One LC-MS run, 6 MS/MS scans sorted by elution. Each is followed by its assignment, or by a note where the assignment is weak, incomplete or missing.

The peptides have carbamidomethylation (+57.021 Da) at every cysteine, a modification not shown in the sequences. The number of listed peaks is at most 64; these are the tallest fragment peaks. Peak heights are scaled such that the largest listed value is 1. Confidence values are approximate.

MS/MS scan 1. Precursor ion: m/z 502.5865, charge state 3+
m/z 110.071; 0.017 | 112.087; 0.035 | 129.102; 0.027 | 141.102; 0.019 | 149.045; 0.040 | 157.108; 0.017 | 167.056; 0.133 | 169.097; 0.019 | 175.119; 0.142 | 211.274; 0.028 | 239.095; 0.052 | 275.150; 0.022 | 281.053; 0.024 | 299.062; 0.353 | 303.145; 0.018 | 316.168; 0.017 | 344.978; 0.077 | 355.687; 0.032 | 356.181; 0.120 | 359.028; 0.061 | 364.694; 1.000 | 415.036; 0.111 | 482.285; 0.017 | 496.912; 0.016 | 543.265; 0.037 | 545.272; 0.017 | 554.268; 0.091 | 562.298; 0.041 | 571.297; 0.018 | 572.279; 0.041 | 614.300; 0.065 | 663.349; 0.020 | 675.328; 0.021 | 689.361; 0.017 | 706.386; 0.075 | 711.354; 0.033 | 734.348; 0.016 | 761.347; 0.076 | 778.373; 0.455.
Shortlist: {"RYIETDPANRDR": "very high"}
Peaks accounted for:
- imm R-NH3, 112.087
- internal PA-CO, 141.102
- y1-H2O, 157.108
- internal PA, 169.097
- y1, 175.119
- b2-NH3, 303.145
- y5++, 316.168
- y6-H2O++, 355.687
- y6-NH3++, 356.181
- y6++, 364.694
- precursor-NH3+++, 496.912
- y4-NH3, 543.265
- b4-NH3, 545.272
- internal PANRD, 554.268
- b4, 562.298
- y5-NH3, 614.300
- b5, 663.349
- y11++, 675.328
- y6-NH3, 711.354
- b6-NH3, 761.347
- b6, 778.373

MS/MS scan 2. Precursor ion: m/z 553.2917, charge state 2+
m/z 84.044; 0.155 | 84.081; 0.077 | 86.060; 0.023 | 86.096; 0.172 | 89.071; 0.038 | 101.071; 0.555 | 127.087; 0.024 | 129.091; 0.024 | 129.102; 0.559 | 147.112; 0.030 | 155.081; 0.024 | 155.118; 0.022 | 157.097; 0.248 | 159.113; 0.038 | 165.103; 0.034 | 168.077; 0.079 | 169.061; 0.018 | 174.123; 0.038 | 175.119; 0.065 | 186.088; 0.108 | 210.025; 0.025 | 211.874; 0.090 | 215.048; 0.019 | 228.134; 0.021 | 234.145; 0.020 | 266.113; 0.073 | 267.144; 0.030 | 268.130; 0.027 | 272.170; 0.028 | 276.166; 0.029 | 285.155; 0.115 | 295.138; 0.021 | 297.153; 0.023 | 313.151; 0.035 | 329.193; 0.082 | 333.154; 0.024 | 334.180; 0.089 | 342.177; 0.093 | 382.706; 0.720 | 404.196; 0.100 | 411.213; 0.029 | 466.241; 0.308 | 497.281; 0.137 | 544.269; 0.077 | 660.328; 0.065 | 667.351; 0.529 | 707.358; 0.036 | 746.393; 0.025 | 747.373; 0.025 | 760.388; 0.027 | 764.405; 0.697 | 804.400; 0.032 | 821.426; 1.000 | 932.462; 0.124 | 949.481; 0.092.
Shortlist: {"GVQWM[+15.9949]ELVK": "moderate"}
Peaks accounted for:
- imm E-H2O, 84.044
- imm K-NH3, 84.081
- imm L/I, 86.096
- imm Q, 101.071
- a2, 129.102
- y1, 147.112
- b2, 157.097
- b3-H2O, 267.144
- b3-NH3, 268.130
- b3, 285.155
- y6++, 411.213
- y7-H2O++, 466.241
- y6-NH3, 804.400
- y6, 821.426
- y7-NH3, 932.462
- y7, 949.481

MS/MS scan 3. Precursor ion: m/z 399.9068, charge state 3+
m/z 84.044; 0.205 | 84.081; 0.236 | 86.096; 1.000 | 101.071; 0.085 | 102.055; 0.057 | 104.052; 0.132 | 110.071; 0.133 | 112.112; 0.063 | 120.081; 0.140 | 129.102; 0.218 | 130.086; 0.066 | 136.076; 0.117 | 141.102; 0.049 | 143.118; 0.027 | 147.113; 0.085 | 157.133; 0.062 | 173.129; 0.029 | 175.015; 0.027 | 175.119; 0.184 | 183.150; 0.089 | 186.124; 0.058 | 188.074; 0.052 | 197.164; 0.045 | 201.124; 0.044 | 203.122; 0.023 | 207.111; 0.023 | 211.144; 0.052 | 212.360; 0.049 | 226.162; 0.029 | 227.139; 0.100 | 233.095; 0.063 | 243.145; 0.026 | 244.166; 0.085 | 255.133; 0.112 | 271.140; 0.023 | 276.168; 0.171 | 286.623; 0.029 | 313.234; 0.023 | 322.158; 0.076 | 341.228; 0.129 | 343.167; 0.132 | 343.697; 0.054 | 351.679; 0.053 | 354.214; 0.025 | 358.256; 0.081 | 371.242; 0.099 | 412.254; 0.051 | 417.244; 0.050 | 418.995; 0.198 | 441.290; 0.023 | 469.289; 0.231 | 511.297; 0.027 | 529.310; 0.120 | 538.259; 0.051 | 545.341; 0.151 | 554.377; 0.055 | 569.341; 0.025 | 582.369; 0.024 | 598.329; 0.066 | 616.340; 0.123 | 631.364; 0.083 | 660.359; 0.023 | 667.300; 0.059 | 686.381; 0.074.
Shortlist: {"RALQLSGTPVR": "very high"}
Organism: Homo sapiens
Peaks accounted for:
- imm Q-NH3, 84.044
- imm L/I, 86.096
- imm Q, 101.071
- y1, 175.119
- y3++, 186.124
- a3, 313.234
- b3, 341.228
- y3-NH3, 354.214
- y3, 371.242
- a4, 441.290
- b4, 469.289
- y5-H2O, 511.297
- y5, 529.310
- a5, 554.377
- b5, 582.369
- y6-H2O, 598.329
- y6, 616.340

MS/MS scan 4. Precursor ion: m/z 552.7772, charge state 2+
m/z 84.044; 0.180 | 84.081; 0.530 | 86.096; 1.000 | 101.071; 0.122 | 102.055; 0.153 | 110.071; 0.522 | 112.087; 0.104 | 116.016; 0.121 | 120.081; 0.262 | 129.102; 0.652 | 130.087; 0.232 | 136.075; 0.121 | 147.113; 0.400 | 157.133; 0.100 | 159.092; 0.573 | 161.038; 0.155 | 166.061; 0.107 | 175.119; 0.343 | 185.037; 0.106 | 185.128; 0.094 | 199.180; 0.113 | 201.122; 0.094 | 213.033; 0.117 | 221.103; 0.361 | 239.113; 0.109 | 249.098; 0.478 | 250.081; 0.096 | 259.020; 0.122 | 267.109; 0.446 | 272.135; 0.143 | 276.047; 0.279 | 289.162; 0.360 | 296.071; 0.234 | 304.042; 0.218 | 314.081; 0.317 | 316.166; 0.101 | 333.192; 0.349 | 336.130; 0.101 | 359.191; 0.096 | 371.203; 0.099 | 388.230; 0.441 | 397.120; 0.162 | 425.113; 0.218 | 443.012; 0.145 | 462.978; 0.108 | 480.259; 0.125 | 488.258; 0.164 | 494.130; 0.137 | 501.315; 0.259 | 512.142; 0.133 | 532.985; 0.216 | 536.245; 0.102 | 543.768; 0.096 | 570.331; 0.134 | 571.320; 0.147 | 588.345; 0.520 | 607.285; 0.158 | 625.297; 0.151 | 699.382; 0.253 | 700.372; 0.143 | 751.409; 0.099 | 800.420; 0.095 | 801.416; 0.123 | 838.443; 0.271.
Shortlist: {"EHSSLAFWK": "very high"}
Organism: Homo sapiens
Peaks accounted for:
- imm E-H2O, 84.044
- imm K-NH3, 84.081
- imm L/I, 86.096
- a1, 102.055
- imm H, 110.071
- imm F, 120.081
- y1-H2O, 129.102
- y1-NH3, 130.087
- y1, 147.113
- internal LA-CO, 157.133
- imm W, 159.092
- internal LA, 185.128
- internal SL, 201.122
- a2, 239.113
- b2-H2O, 249.098
- b2, 267.109
- y2-NH3, 316.166
- y2, 333.192
- b3-H2O, 336.130
- internal SSLA, 359.191
- y3, 480.259
- y8++, 488.258
- b5-H2O, 536.245
- precursor-H2O++, 543.768
- b6-H2O, 607.285
- b6, 625.297
- y6, 751.409
- y7, 838.443

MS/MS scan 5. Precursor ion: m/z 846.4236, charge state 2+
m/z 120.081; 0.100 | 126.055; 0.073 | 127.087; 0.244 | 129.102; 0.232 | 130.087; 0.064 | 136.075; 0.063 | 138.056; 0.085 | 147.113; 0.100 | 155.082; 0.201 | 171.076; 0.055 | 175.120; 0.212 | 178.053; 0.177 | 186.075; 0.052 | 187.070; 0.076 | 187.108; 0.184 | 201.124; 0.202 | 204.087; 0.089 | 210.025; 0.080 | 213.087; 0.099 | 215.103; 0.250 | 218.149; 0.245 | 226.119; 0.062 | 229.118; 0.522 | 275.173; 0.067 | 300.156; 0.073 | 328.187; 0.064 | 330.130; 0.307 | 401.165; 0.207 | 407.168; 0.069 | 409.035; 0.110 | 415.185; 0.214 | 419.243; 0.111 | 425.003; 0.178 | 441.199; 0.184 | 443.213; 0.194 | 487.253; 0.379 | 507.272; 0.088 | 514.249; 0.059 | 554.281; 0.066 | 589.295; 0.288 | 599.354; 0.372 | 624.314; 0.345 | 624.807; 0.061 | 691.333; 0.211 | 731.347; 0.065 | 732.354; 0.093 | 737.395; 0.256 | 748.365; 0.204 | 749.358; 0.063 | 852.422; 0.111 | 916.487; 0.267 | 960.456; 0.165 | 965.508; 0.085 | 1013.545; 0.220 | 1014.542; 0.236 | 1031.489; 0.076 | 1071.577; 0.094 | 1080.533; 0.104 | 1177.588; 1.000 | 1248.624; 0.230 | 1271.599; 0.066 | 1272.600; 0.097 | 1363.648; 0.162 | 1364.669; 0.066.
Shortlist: {"IDVDAPDIDIHGPDAK selected as M+1": "high"}
Peaks accounted for:
- internal GP-CO, 127.087
- y1-H2O, 129.102
- y1-NH3, 130.087
- y1, 147.113
- internal GP, 155.082
- internal DA, 187.070
- internal DV-CO, 187.108
- a2, 201.124
- internal PD, 213.087
- internal DV, 215.103
- y2, 218.149
- b2, 229.118
- b3, 328.187
- internal DVD, 330.130
- internal DVDA, 401.165
- internal HGPD, 407.168
- internal PDID, 441.199
- b4, 443.213
- y5, 487.253
- b5, 514.249
- internal PDIDI, 554.281
- y11++, 589.295
- y6, 624.314
- y7, 737.395
- y8, 852.422
- y9, 965.508
- y10, 1080.533
- y11, 1177.588
- y12, 1248.624
- y13, 1363.648

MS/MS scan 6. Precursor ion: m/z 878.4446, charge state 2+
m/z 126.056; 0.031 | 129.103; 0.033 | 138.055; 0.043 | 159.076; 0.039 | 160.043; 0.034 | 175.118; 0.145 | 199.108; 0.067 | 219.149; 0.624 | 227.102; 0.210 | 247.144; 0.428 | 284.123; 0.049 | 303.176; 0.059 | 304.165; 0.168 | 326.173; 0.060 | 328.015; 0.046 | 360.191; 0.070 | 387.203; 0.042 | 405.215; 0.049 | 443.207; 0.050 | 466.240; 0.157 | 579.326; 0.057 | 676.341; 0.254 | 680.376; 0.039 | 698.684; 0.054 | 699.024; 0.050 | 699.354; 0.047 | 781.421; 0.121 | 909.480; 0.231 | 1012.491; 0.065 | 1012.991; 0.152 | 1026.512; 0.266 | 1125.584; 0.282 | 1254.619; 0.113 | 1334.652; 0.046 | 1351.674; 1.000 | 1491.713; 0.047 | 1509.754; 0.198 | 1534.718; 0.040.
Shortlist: {"[+42.0106]-MSLKPFTYPFPETR": "very low", "CPYTKYQIRELER": "very low"}
The fragments do not clearly separate these candidates.
Peaks accounted for under the best match:
- y1, 175.118
- y3-H2O, 387.203
- y3, 405.215
- b11++, 676.341
- b10, 1254.619
- b11-NH3, 1334.652
- b11, 1351.674

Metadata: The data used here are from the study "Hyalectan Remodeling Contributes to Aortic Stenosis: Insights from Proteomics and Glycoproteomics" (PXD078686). Organism(s): Homo sapiens. Human aortic valve leaflets from heart transplant donors (controls) and from patients with calcific aortic valve disease, the latter split into noncalcified and calcified regions, were profiled by extracellular matrix proteomics to study hyalectan remodelling. This dataset holds the guanidine hydrochloride (core matrisome) extracts. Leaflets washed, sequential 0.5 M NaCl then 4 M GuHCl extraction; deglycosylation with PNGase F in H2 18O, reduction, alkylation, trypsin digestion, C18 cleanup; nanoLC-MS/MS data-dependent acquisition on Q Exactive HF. Sample conditions: material: aortic valve leaflet; extract: 4 M guanidine hydrochloride extract (core matrisome), deglycosylated. The digestion used trypsin. Instrument used: Q Exactive HF. Fragmentation used: HCD.